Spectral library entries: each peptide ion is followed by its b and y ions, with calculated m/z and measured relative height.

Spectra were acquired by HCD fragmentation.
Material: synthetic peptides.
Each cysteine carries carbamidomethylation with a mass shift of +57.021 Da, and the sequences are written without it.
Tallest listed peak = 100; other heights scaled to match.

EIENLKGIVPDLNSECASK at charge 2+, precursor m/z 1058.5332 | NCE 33
m/z 1517.7628: 12 = y(14)
m/z 1389.6678: 39 = y(13)
m/z 1332.6464: 6 = y(12)
m/z 1219.5624: 30 = y(11)
m/z 1208.6521: 2 = b(11)
m/z 1120.4939: 100 = y(10)
m/z 1023.4412: 5 = y(9)
m/z 996.5724: 18 = b(9)
m/z 937.4698: 3 = y(17)^2+
m/z 908.4142: 23 = y(8)
m/z 897.5040: 15 = b(8)
m/z 872.9485: 3 = y(16)^2+
m/z 795.3301: 9 = y(7)
m/z 784.4199: 15 = b(7)
m/z 759.3851: 10 = y(14)^2+
m/z 727.3985: 2 = b(6)
m/z 681.2872: 12 = y(6)
m/z 599.3035: 22 = b(5)
m/z 594.2552: 6 = y(5)
m/z 486.2195: 21 = b(4)
m/z 465.2126: 22 = y(4)
m/z 372.1765: 8 = b(3)
m/z 305.1819: 6 = y(3)
m/z 243.1339: 10 = b(2)
m/z 234.1448: 9 = y(2)
m/z 147.1128: 4 = y(1)

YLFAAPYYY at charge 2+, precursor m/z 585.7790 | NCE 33
m/z 676.2977: 9 = y(5)
m/z 663.3501: 14 = b(6)
m/z 605.2606: 16 = y(4)
m/z 566.2973: 21 = b(5)
m/z 495.2602: 14 = b(4)
m/z 345.1445: 41 = y(2)
m/z 277.1547: 28 = b(2)
m/z 182.0812: 100 = y(1)

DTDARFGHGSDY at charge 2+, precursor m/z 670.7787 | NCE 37
m/z 1159.4763: 7 = b(11)
m/z 1124.4756: 23 = y(10)
m/z 1009.4486: 14 = y(9)
m/z 957.4173: 8 = b(9)
m/z 938.4115: 9 = y(8)
m/z 900.3959: 30 = b(8)
m/z 782.3104: 5 = y(7)
m/z 763.3369: 100 = b(7)
m/z 706.3155: 9 = b(6)
m/z 635.2420: 3 = y(6)
m/z 613.2653: 5 = y(11)^2+
m/z 580.2418: 39 = b(11)^2+
m/z 578.2205: 11 = y(5)
m/z 559.2471: 36 = b(5)
m/z 522.7283: 37 = b(10)^2+
m/z 505.2279: 15 = y(9)^2+
m/z 479.2123: 38 = b(9)^2+
m/z 450.7016: 47 = b(8)^2+
m/z 403.1460: 4 = b(4)
m/z 332.1089: 18 = b(3)
m/z 297.1081: 31 = y(2)
m/z 217.0819: 24 = b(2)
m/z 182.0812: 34 = y(1)